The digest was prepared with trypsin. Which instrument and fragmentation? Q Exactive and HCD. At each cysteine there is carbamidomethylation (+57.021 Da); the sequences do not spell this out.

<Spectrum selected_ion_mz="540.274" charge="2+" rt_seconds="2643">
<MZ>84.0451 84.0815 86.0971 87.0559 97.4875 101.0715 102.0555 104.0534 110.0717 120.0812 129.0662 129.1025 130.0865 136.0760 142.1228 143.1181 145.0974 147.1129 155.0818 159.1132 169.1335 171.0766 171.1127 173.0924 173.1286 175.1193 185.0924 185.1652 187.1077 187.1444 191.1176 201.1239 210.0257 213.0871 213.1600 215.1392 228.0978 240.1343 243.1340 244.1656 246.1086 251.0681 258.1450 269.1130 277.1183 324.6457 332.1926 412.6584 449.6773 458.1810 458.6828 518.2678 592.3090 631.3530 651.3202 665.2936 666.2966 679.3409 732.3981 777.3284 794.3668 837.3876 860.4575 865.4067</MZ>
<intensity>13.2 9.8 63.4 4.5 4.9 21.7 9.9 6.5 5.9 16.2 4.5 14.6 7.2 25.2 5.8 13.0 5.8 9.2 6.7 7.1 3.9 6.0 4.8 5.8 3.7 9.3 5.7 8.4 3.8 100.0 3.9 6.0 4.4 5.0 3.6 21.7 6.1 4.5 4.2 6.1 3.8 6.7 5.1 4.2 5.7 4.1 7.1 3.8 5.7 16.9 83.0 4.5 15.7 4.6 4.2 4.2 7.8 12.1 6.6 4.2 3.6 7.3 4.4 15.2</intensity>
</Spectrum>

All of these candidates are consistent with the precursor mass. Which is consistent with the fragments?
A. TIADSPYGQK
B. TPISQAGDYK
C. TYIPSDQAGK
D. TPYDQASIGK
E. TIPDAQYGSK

TIADSPYGQK, candidate A. Count the b and y ions that match: 7 for A, 1 for B, 1 for C, 1 for D and 3 for E.

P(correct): 99%
Peak labels: 187.1444 a2+, 86.0971 imm. L/I, 136.0760 imm. Y, 215.1392 b2+, 101.0715 imm. Q, 592.3090 y5+, 865.4067 y8+, 129.1025 y1-H2O+, 84.0451 imm. Q-NH3, 679.3409 y6+, 84.0815 imm. K-NH3, 147.1129 y1+, 130.0865 y1-NH3+, 332.1926 y3+, 185.0924 SP internal, 258.1450 y2-NH3+, 794.3668 y7+